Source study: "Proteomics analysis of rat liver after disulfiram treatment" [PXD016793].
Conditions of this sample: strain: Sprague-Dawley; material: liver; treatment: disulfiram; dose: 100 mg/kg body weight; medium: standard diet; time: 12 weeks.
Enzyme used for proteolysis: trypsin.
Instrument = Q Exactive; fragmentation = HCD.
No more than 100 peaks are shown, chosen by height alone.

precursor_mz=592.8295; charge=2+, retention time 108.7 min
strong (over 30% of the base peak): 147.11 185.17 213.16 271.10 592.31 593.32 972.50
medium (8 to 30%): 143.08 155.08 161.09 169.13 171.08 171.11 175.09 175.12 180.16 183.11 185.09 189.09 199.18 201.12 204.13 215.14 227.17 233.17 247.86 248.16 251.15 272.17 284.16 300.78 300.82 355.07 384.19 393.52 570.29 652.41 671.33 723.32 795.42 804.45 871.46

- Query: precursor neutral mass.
  Subtract 1.00728 from the m/z and multiply the result by 2: 1183.644 Da.

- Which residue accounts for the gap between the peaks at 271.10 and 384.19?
  The gap is 113.09, which matches leucine or isoleucine (L/I), residue mass 113.08.

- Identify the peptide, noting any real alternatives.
  VLTSLTSVLHD (99%)

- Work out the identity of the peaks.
  185.17 [a2], 271.10 [y2], 213.16 [b2], 972.50 [y9], 671.33 [y6], 384.19 [y3], 871.46 [y8], 570.29 [y5]

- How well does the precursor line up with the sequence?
  The computed m/z is 592.8297; the error is therefore -0.3 ppm.